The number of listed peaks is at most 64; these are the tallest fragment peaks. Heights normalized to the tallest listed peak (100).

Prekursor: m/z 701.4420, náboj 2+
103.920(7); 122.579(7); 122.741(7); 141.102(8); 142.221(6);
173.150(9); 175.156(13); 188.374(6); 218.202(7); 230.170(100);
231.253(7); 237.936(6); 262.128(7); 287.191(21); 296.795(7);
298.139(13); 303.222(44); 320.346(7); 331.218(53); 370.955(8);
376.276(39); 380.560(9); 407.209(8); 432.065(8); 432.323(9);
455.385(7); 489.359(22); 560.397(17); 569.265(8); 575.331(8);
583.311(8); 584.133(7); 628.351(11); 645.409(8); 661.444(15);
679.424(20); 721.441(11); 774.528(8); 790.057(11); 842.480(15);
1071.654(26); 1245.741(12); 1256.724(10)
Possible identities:
1) (tmt)-TPAELTAIK(tmt), 0.99
Calculated mass: 1400.8645 Da
Precursor mass error: +3.6 ppm
Intensity explained: 58%
Source protein: Annexin (ANXA5, G1TED6)
Position in protein: 118-126
Species: Oryctolagus cuniculus
Identified fragments:
intact tag: 230.170
int. PAE: 298.139
a1: 303.222
b1: 331.218
y1: 376.276
y2: 489.359
y3: 560.397
int. PAELTA: 583.311
b4: 628.351
y4: 661.444
y5: 774.528
b6: 842.480
y8: 1071.654

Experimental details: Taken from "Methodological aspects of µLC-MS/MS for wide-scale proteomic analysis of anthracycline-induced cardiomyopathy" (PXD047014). The analysed material came from Oryctolagus cuniculus. Sample details: strain: New Zealand White; material: left ventricular myocardium; tmt channels: daunorubicin-treated and saline control, 3 animals each. Protease: trypsin. The instrument in this experiment was Q Exactive; ions were fragmented by HCD.